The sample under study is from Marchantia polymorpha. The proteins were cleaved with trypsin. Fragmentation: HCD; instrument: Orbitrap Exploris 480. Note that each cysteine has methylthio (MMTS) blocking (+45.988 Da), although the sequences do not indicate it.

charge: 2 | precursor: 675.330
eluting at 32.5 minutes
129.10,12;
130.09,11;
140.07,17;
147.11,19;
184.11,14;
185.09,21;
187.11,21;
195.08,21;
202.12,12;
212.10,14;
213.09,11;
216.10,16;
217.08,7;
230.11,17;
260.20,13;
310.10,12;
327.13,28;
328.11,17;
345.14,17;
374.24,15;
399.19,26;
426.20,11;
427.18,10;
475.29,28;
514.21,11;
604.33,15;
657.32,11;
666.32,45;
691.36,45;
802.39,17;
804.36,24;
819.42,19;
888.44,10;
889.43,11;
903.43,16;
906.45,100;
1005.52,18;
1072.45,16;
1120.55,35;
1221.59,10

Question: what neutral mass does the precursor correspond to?
1348.645 Da, which is the difference m/z − 1.00728 multiplied by 2.

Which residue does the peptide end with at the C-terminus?
Residue: lysine (K).

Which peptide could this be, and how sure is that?
#1 QTDVSQSETNLK [99%]

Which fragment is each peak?
| m/z | ion |
|---|---|
| 129.10 | y(1)-H2O |
| 130.09 | y(1)-NH3 |
| 147.11 | y(1) |
| 187.11 | int. VS |
| 202.12 | a(2) |
| 212.10 | b(2)-H2O |
| 213.09 | b(2)-NH3 |
| 216.10 | int. SQ |
| 217.08 | int. TD |
| 230.11 | b(2) |
| 260.20 | y(2) |
| 327.13 | b(3)-H2O |
| 328.11 | b(3)-NH3 |
| 345.14 | b(3) |
| 374.24 | y(3) |
| 426.20 | b(4)-H2O |
| 427.18 | b(4)-NH3 |
| 475.29 | y(4) |
| 514.21 | b(5)-NH3 |
| 604.33 | y(5) |
| 666.32 | p-H2O^2+ |
| 691.36 | y(6) |
| 802.39 | y(7)-NH3 |
| 819.42 | y(7) |
| 888.44 | y(8)-H2O |
| 889.43 | y(8)-NH3 |
| 906.45 | y(8) |
| 1005.52 | y(9) |
| 1072.45 | b(10)-H2O |
| 1120.55 | y(10) |
| 1221.59 | y(11) |

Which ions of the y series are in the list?
y1, y2, y3, y4, y5, y6, y7, y8, y9, y10 and y11.

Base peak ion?
m/z 906.45 is y(8): the last 8 residues (SQSETNLK), charge 1+.

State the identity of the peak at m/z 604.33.
The peak at m/z 604.33 is y(5): the last 5 residues (ETNLK), charge 1+.